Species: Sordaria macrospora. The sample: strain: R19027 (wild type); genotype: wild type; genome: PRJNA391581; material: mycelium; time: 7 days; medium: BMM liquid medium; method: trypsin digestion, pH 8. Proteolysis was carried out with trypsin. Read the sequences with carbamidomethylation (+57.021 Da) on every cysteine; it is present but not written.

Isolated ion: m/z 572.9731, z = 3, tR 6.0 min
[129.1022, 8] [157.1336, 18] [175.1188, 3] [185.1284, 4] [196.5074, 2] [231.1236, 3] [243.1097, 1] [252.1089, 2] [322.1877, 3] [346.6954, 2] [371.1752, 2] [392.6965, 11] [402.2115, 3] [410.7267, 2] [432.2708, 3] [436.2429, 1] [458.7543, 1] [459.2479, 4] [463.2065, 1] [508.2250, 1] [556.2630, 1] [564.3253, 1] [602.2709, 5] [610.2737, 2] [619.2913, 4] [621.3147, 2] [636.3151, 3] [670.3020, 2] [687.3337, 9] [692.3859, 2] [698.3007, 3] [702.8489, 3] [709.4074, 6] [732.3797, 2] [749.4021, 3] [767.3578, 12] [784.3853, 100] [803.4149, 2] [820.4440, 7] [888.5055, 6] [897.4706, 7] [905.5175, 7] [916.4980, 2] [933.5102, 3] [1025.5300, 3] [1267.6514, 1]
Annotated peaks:
y1 +R 175.1188
y2 +F 322.1877
y3 +H 459.2479
y5 +NN 687.3337
y6 +P 784.3853
y6 2+ 392.6965
y7 +I 897.4706
y8 +Q 1025.5300
y11 2+ +HNQ 702.8489
b2 +AI 185.1284
b5 +KHN 564.3253
b6 +Q 692.3859
b6 2+ 346.6954
b7 +Q 820.4440
b7 2+ 410.7267
y4-NH3 556.2630
y5-NH3 670.3020
y6-NH3 767.3578
b4-H2O 432.2708
b7-NH3 803.4149
b7-NH3 2+ 402.2115
b8-NH3 916.4980
b8-NH3 2+ 458.7543
a2 157.1336
internal-NQ 243.1097
internal-HN 252.1089
internal-PNNH 463.2065
internal-HNQQ 508.2250
internal-PNNHF 610.2737
Proposed sequence: AIKHNQQIPNNHFR - 99%
Theoretical neutral mass: 1715.8968 Da
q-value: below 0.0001
Protein's organism: Sordaria macrospora
Residues the ladder does not order: A1-I2, H4-N5